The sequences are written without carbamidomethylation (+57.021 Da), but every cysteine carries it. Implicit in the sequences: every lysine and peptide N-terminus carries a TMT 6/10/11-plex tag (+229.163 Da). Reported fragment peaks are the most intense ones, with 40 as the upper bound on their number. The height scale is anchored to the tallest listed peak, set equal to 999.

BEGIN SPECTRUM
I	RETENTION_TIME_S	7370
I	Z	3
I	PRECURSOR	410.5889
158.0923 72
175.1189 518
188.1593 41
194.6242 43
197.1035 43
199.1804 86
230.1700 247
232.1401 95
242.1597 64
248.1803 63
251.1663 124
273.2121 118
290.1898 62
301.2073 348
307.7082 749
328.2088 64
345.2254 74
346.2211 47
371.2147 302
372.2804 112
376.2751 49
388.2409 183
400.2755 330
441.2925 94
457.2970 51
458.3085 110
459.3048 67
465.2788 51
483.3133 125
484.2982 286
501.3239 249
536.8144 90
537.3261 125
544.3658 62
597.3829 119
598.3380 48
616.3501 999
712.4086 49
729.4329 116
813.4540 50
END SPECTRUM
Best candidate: AVTDLLGRR (0.99)
Mods: only the fixed ones
Protein's organism: Homo sapiens
Precursor neutral mass: 1228.745 Da
Fragment assignments:
- 616.35: b4
- 307.71: y5++
- 175.12: y1
- 301.21: b1
- 400.28: b2
- 371.21: y3-NH3
- 484.30: y4-NH3
- 501.32: b3
- 230.17: intact tag
- 388.24: y3
- 483.31: b3-H2O
- 251.17: y4++
- 597.38: y5-NH3
- 273.21: a1
- 729.43: b5
- 372.28: a2
- 158.09: y1-NH3
- 465.28: y8++
- 813.45: y7-NH3
- 712.41: y6-NH3
- 598.34: b4-H2O
- 194.62: y3++

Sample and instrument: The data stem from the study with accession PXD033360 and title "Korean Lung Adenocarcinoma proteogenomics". This one is from Homo sapiens. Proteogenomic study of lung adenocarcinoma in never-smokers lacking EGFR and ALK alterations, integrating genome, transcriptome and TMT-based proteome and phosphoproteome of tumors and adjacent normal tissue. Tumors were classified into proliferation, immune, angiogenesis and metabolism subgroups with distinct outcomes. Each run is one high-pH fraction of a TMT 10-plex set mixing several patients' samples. Conditions of this sample: material: lung tissue; clinical group: never-smoker lung adenocarcinoma without EGFR or ALK alteration; extract: tryptic peptides, high-pH reversed-phase fraction, global proteome; fraction: 16. Digestion was done with trypsin. Mass spectrometer Q Exactive, fragmentation HCD.